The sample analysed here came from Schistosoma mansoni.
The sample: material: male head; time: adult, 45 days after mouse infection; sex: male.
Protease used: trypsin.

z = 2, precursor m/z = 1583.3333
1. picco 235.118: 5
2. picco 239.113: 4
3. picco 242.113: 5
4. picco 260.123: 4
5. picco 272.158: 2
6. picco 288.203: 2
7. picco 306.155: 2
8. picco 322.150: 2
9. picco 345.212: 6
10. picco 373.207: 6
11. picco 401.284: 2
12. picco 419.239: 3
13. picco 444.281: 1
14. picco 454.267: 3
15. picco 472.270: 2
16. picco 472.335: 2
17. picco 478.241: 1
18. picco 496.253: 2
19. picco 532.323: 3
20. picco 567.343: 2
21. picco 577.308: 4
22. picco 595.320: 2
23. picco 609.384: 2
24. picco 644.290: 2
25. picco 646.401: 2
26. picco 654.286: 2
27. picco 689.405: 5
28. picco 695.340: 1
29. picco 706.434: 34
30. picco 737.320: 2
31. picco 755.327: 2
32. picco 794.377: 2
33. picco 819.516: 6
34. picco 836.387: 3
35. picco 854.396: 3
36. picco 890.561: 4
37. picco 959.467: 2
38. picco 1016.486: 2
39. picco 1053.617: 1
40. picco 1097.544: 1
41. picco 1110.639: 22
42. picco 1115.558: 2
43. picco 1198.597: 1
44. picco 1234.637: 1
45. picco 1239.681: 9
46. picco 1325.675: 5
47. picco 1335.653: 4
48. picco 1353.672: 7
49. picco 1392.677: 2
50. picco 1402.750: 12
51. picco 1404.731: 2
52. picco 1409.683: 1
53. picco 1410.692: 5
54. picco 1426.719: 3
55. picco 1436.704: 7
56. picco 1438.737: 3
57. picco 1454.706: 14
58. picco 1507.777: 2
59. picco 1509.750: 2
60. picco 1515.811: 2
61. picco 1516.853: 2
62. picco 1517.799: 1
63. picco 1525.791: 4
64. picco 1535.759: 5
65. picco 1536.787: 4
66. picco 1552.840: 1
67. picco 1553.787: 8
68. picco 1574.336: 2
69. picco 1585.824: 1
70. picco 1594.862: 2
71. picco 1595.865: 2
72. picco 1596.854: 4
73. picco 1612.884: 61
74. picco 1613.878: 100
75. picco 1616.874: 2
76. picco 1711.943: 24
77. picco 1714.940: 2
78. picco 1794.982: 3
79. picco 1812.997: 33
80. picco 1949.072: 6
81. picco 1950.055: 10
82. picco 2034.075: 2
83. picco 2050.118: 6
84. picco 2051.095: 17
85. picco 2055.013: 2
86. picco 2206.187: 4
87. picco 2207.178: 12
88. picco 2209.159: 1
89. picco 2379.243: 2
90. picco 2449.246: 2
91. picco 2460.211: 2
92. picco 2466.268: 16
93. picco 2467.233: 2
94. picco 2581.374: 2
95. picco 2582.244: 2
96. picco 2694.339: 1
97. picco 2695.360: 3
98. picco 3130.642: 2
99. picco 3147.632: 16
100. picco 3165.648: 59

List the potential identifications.
TTGIVLDSGDGVTHTVPIYEGYALPHAILR (prob. 99%)

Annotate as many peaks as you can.
1613.88 is y14 M+1, 1612.88 is y14, 3165.65 is precursor, 706.43 is y6, 1813.00 is y16, 1711.94 is y15, 1110.64 is y10, 2051.10 is y18, 2466.27 is y23, 1454.71 is b15, 1402.75 is y12, 2207.18 is y20, 1950.06 is y17, 1239.68 is y11, 1553.79 is b16, 1353.67 is b14, 1436.70 is b15-H2O, 373.21 is b4, 345.21 is a4, 819.52 is y7, 689.41 is y6-NH3, 1325.68 is a14, 235.12 is int. PH, 1535.76 is b16-H2O, 242.11 is b3-H2O, 1525.79 is a16, 260.12 is b3, 1335.65 is b14-H2O, 890.56 is y8, 239.11 is int. TH, 419.24 is int. ALPH, 1426.72 is a15, 2695.36 is b26 M+1, 454.27 is b5-H2O, 532.32 is int. PHAIL, 1794.98 is y16-H2O, 1595.87 is y14-NH3, 2449.25 is y23-NH3, 2460.21 is b24, 1115.56 is b12, 2034.08 is y18-NH3, 306.16 is int. PHA, 401.28 is y3, 959.47 is b10, 288.20 is y2, 472.27 is b5, 1574.34 is precursor-H2O²⁺, 2379.24 is y22, 1594.86 is y14-H2O, 1515.81 is y13, 609.38 is y5, 272.16 is int. TGI, 567.34 is b6-H2O, 1016.49 is b11, 1053.62 is y9, 1198.60 is b13-H2O, 444.28 is a5, 2694.34 is b26, 1097.54 is b12-H2O

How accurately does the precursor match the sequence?
The calculated m/z equals 1583.3326; accordingly, the error equals +0.5 ppm.

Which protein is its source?
Actin-1 (P53470), residues 149 to 178 (other genes whose proteins hold it: 2).

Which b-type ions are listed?
b3, b4, b5, b10, b11, b12, b14, b15, b16, b24 and b26.